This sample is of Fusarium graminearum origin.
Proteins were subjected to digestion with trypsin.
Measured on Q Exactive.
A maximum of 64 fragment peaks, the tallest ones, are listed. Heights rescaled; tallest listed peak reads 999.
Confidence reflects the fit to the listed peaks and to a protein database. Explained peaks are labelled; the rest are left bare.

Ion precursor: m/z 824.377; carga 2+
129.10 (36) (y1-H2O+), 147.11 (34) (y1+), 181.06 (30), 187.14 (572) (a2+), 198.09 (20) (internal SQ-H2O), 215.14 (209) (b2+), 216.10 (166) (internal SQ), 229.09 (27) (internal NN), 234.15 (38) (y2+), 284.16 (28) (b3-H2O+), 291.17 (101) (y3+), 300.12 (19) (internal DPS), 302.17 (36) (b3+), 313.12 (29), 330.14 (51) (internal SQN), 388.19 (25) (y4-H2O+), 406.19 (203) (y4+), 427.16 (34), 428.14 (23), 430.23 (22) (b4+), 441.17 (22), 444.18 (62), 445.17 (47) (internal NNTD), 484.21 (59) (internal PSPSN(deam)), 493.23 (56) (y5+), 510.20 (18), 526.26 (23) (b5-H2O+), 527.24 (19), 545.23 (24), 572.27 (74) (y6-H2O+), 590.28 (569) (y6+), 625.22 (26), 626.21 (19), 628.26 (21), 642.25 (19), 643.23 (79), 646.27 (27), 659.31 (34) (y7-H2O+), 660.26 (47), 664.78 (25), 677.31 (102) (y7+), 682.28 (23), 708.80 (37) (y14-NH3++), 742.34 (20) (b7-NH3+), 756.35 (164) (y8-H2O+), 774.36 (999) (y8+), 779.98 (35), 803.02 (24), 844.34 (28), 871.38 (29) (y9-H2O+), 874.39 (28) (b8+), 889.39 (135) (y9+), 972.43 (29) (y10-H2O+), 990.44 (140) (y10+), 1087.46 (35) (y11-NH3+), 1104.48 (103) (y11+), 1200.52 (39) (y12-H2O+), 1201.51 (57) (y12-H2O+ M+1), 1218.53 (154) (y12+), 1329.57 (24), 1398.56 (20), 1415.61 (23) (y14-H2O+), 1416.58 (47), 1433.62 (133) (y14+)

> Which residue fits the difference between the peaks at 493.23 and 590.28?
Gap of 97.05 observed, consistent with residue mass 97.05 for proline (P).

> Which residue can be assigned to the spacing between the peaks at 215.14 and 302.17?
The match is serine (S): gap 87.03, residue mass 87.03.

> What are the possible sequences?
TISQNNTDPSPSN(deam)GSK 98%

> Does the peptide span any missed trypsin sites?
None present.

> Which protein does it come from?
Thymidylate synthase (FUG_LOCUS257824, A0A4E9DYF5, Gibberella zeae), residues 2 to 17.

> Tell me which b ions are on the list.
b2, b3, b4 and b8.

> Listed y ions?
y1, y2, y3, y4, y5, y6, y7, y8, y9, y10, y11, y12 and y14.